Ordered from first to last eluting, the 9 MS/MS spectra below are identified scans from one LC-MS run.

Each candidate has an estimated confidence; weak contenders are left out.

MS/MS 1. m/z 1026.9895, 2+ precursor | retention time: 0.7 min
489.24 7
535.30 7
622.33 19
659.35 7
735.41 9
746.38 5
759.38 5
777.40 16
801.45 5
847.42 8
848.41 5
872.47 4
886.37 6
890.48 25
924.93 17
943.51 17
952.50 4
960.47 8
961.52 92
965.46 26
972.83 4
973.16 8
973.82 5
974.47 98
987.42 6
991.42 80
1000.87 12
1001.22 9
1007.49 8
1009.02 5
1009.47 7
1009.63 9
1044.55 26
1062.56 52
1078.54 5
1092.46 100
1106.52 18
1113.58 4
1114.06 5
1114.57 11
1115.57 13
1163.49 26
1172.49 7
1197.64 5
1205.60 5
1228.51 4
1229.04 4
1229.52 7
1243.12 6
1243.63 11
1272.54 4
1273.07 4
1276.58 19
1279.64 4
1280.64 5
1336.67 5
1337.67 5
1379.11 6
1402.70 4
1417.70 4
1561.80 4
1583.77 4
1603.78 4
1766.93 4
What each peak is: 759.38 -> b8-H2O, 777.40 -> b8, 872.47 -> b9-H2O, 890.48 -> b9, 943.51 -> b10-H2O, 961.52 -> b10, 991.42 -> y9, 1044.55 -> b11-H2O, 1062.56 -> b11, 1092.46 -> y10, 1163.49 -> y11, 1276.58 -> y12, 1417.70 -> b14, 1603.78 -> b15
What it could be:
  FMGALGSLLATPEEWMGGVS [90%]
Molecular formula: C92H141N21O28S2 | Neutral mass: 2051.964 Da

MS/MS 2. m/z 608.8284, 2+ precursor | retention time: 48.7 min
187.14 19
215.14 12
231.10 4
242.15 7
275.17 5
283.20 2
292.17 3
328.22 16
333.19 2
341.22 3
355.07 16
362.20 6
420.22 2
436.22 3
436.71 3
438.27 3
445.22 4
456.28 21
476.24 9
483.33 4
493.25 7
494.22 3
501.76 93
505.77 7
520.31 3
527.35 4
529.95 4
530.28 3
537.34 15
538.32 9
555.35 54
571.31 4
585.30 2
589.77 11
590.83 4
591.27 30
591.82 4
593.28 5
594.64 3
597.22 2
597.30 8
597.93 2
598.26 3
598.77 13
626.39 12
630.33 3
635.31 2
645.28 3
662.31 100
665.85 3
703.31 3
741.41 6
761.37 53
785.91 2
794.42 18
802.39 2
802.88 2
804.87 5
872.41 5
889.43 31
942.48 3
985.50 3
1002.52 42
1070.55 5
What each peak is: 187.14 -> a2, 215.14 -> b2, 242.15 -> internal-LQ, 275.17 -> y3, 328.22 -> b3, 341.22 -> internal-LQV, 362.20 -> y4, 438.27 -> b4-H2O, 445.22 -> y9++, 456.28 -> b4, 476.24 -> y5, 493.25 -> y10-NH3++, 501.76 -> y10++, 527.35 -> a5, 537.34 -> b5-H2O, 538.32 -> b5-NH3, 555.35 -> b5, 591.27 -> y6, 626.39 -> b6, 645.28 -> y7-NH3, 662.31 -> y7, 741.41 -> b7, 761.37 -> y8, 872.41 -> y9-NH3, 889.43 -> y9, 942.48 -> b9, 985.50 -> y10-NH3, 1002.52 -> y10, 1070.55 -> b11
What it could be:
  TILQVADNSGAK [99%]
Molecular formula: C51H89N15O19 | Neutral mass: 1215.642 Da

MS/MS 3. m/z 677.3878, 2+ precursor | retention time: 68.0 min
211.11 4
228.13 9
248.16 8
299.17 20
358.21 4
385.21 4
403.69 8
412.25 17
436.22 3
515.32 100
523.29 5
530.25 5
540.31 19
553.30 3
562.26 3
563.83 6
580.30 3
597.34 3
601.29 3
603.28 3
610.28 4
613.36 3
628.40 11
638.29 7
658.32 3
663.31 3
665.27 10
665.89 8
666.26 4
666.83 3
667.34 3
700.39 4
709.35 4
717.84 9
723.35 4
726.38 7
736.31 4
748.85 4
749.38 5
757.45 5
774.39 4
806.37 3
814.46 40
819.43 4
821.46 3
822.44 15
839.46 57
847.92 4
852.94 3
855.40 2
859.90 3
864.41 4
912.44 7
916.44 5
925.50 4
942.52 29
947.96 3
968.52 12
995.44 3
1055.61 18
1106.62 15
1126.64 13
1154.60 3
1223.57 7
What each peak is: 211.11 -> b2-NH3, 228.13 -> b2, 248.16 -> y2, 299.17 -> b3, 412.25 -> b4, 515.32 -> y5, 523.29 -> b5-NH3, 540.31 -> b5, 563.83 -> y11++, 580.30 -> b6-NH3, 628.40 -> y6, 709.35 -> b7-NH3, 726.38 -> b7, 757.45 -> y7, 814.46 -> y8, 821.46 -> b8-H2O, 822.44 -> b8-NH3, 839.46 -> b8, 925.50 -> y9-NH3, 942.52 -> y9, 1055.61 -> y10, 1106.62 -> b11, 1126.64 -> y11
What it could be:
  NLALQGEIPGITK [99%]
Molecular formula: C60H104N16O19 | Neutral mass: 1352.761 Da

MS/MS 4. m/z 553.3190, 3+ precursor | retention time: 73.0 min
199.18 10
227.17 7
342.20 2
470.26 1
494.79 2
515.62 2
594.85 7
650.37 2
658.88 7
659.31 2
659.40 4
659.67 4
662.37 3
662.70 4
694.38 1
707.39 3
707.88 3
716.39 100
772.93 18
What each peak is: 199.18 -> a2, 227.17 -> b2, 342.20 -> b3, 470.26 -> b4, 494.79 -> y9++, 515.62 -> y14+++, 594.85 -> y11++, 650.37 -> y12-NH3++, 658.88 -> y12++, 707.39 -> y13-H2O++, 707.88 -> y13-NH3++, 716.39 -> y13++, 772.93 -> y14++
What it could be:
  ILDQSLVDIVSTAKR [90%]
Molecular formula: C72H128N20O24 | Neutral mass: 1656.935 Da

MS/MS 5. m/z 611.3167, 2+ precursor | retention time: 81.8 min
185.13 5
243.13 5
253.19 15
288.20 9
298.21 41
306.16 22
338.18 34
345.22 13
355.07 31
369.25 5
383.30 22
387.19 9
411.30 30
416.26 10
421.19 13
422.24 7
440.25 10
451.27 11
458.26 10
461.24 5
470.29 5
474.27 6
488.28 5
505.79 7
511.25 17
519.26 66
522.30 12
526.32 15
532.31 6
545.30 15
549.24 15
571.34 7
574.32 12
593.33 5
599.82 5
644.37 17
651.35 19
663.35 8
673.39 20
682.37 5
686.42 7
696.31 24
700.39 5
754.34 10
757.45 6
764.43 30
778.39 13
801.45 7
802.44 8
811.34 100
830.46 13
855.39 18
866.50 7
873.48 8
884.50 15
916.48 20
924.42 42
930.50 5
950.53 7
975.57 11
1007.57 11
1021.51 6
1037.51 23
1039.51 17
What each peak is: 185.13 -> b2, 298.21 -> b3, 306.16 -> y2, 383.30 -> a4, 411.30 -> b4, 421.19 -> y3, 519.26 -> y8++, 526.32 -> b5, 549.24 -> y4, 673.39 -> b6, 696.31 -> y5, 801.45 -> b7, 811.34 -> y6, 916.48 -> b8, 924.42 -> y7, 1037.51 -> y8
What it could be:
  LALIDFQDMR [99%]
Molecular formula: C54H88N14O16S | Neutral mass: 1220.619 Da

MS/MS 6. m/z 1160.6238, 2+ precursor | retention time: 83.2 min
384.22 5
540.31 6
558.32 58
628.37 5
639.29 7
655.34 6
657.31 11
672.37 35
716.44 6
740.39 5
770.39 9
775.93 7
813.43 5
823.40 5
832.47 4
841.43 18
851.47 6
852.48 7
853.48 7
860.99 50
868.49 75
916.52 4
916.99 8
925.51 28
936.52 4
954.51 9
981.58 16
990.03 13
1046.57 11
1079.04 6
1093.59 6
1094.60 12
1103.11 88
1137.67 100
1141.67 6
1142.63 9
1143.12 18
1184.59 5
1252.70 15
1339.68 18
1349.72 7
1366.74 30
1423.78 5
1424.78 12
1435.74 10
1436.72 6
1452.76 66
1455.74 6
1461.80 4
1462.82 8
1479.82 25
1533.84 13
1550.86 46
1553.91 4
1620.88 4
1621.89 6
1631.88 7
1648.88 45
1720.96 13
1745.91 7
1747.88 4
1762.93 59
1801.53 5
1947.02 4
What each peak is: 540.31 -> y6-H2O, 558.32 -> y6, 639.29 -> b6-H2O, 655.34 -> y7-NH3, 657.31 -> b6, 672.37 -> y7, 770.39 -> b7, 775.93 -> y15++, 813.43 -> a8, 832.47 -> y16++, 841.43 -> b8, 852.48 -> y17-NH3++, 860.99 -> y17++, 868.49 -> y9, 916.99 -> y18-NH3++, 925.51 -> y18++, 954.51 -> b9, 981.58 -> y10, 990.03 -> y19++, 1046.57 -> y20++, 1094.60 -> y21-NH3++, 1103.11 -> y21++, 1137.67 -> y11, 1252.70 -> y12, 1339.68 -> b12, 1349.72 -> y13-NH3, 1366.74 -> y13, 1424.78 -> a13, 1435.74 -> b13-NH3, 1452.76 -> b13, 1479.82 -> y14, 1533.84 -> y15-NH3, 1550.86 -> y15, 1620.88 -> a15, 1621.89 -> a15 iso1, 1648.88 -> b15, 1720.96 -> y17, 1745.91 -> b16-NH3, 1762.93 -> b16, 1947.02 -> b18
What it could be:
  DLIEEGIALNDRLPVNPSGGLK [99%]
Molecular formula: C101H170N28O34 | Neutral mass: 2319.233 Da

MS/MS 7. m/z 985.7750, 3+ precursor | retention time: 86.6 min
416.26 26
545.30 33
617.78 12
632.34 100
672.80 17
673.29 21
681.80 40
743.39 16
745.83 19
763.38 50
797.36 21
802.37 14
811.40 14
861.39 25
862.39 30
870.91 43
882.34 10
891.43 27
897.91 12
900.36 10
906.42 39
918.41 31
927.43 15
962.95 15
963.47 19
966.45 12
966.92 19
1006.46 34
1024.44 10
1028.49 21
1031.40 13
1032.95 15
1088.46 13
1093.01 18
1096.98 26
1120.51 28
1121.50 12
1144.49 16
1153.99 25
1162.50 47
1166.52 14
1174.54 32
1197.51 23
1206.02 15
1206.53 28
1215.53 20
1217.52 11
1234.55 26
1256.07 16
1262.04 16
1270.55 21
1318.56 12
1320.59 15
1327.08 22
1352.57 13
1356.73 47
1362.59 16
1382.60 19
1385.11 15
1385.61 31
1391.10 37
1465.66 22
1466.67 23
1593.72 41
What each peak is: 416.26 -> y3, 545.30 -> y4, 617.78 -> y10++, 632.34 -> y5, 672.80 -> y11-H2O++, 673.29 -> y11-NH3++, 681.80 -> y11++, 745.83 -> y12++, 763.38 -> y6, 797.36 -> b13++, 802.37 -> y13++, 861.39 -> b14++, 862.39 -> y14-NH3++, 870.91 -> y14++, 882.34 -> b7-H2O, 891.43 -> y7, 897.91 -> y15-NH3++, 900.36 -> b7, 906.42 -> y15++, 918.41 -> b15++, 962.95 -> y16++, 966.45 -> b16-H2O++, 966.92 -> b16-NH3++, 1006.46 -> y8, 1024.44 -> b17-NH3++, 1028.49 -> y17++, 1031.40 -> b8, 1032.95 -> b17++, 1088.46 -> b18-NH3++, 1093.01 -> y18++, 1096.98 -> b18++, 1120.51 -> y9, 1144.49 -> b9, 1153.99 -> b19-NH3++, 1162.50 -> b19++, 1174.54 -> y19++, 1197.51 -> b10-H2O, 1206.02 -> b20++, 1215.53 -> b10, 1217.52 -> y10-NH3, 1234.55 -> y10, 1256.07 -> y20++, 1262.04 -> b21-NH3++, 1270.55 -> b21++, 1318.56 -> b22-NH3++, 1320.59 -> y21++, 1327.08 -> b22++, 1352.57 -> b11, 1362.59 -> y11, 1382.60 -> b23-NH3++, 1385.11 -> y22++, 1385.61 -> y22++ iso1, 1391.10 -> b23++, 1465.66 -> b12, 1466.67 -> b12 iso1, 1593.72 -> b13
What it could be:
  SVEEYYEMLAHLQQNNDQMSELQR [99%]
Molecular formula: C124H191N35O45S2 | Neutral mass: 2954.303 Da

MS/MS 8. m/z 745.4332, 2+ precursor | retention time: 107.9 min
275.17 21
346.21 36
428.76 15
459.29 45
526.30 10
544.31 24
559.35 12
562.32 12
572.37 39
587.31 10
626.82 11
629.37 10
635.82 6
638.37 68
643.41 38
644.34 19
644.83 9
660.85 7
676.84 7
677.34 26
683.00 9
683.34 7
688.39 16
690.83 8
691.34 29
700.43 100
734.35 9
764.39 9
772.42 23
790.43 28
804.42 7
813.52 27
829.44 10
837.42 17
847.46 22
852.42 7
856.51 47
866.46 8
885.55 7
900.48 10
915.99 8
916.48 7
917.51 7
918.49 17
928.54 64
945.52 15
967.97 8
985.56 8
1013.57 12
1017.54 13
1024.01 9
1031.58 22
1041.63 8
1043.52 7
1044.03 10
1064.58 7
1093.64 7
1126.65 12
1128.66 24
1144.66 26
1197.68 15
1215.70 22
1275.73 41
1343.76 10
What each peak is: 275.17 -> y3, 346.21 -> y4, 459.29 -> y5, 544.31 -> b5-H2O, 562.32 -> b5, 572.37 -> y6, 629.37 -> y13-H2O++, 638.37 -> y13++, 643.41 -> y7, 677.34 -> b6, 700.43 -> y8, 772.42 -> b7-H2O, 790.43 -> b7, 813.52 -> y9, 829.44 -> b8-H2O, 847.46 -> b8, 900.48 -> b9-H2O, 918.49 -> b9, 928.54 -> y10, 1013.57 -> b10-H2O, 1031.58 -> b10, 1041.63 -> y11, 1126.65 -> b11-H2O, 1128.66 -> y12, 1144.66 -> b11, 1197.68 -> b12-H2O, 1215.70 -> b12, 1275.73 -> y13, 1343.76 -> b14
What it could be:
  TIFSLDLGALLAGAK [99%]
Molecular formula: C69H116N16O20 | Neutral mass: 1488.852 Da

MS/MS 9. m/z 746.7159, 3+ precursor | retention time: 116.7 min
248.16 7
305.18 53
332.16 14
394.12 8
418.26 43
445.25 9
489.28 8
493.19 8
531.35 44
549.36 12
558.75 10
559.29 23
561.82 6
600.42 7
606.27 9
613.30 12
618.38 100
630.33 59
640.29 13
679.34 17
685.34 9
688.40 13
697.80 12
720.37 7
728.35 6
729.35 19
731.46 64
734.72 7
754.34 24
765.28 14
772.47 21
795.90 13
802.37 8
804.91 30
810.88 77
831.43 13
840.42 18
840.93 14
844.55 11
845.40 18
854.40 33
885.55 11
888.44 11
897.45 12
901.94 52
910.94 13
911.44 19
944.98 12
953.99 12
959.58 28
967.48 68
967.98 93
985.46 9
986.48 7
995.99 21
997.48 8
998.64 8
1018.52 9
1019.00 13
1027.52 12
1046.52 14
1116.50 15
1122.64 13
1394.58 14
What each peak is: 248.16 -> y2, 305.18 -> y3, 332.16 -> b3, 418.26 -> y4, 445.25 -> b4, 531.35 -> y5, 559.29 -> b5, 561.82 -> y10++, 613.30 -> b6-NH3, 618.38 -> y6, 630.33 -> b6, 731.46 -> y7, 765.28 -> internal-PEEMYD, 795.90 -> y14-H2O++, 804.91 -> y14++, 831.43 -> y15-H2O++, 840.42 -> y15++, 844.55 -> y8, 888.44 -> y16-H2O++, 897.45 -> y16++, 944.98 -> y17-H2O++, 953.99 -> y17++, 959.58 -> y9, 985.46 -> b9, 1018.52 -> y18-H2O++, 1019.00 -> y18-NH3++, 1027.52 -> y18++, 1116.50 -> b10, 1122.64 -> y10, 1394.58 -> b12
What it could be:
  AIM(+15.99)LNAPEEMYDIISLIGTK [99%]
Molecular formula: C99H164N22O32S2 | Neutral mass: 2237.126 Da

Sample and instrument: Digestion enzyme: trypsin. Instrument: LTQ Orbitrap Velos; fragmentation: CID.